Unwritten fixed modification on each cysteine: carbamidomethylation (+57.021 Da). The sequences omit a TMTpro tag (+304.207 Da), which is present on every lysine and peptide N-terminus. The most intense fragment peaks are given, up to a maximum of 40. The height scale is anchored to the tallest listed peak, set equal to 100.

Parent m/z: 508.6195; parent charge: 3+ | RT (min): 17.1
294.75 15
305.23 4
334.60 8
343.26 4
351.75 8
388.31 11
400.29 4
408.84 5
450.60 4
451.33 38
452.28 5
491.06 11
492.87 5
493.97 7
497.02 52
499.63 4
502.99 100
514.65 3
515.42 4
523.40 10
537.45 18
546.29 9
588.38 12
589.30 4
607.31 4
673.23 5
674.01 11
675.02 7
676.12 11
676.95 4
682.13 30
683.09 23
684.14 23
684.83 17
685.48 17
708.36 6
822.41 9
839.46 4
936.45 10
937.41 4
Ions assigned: 294.75 [y2(2+)], 351.75 [y3(2+)], 408.84 [y4(2+)], 451.33 [y1], 452.28 [y1 iso1], 537.45 [b7(2+)], 588.38 [y2], 607.31 [b3], 685.48 [y3-17], 708.36 [b4], 822.41 [b5], 936.45 [b6], 937.41 [b6 iso1]
Peptide call: TNSTNNHK (confident, 99%)
PTMs: only the fixed ones
Elemental formula: C51[13C]14H108N16[15N]4O21
Calculated mass: 1522.8349 Da
Precursor mass error: +1.2 ppm
Bond coverage: 5 of 7
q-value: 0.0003
Source protein: Neuroplastin (Nptn, P97546)
Organism: Rattus norvegicus
Order taken from the database: T1-S3

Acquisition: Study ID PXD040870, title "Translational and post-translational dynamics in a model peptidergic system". The specimen is from Rattus norvegicus. Sample details: strain: Sprague Dawley; material: supraoptic nucleus (neuronal cell bodies); group: treatments mixed within TMT plex: control and 48 h water deprivation; fraction: 12. Protein digestion was performed with trypsin. Spectra were recorded on Orbitrap Fusion Lumos using CID fragmentation. Low-resolution MS/MS; allow 0.5 m/z on fragment masses.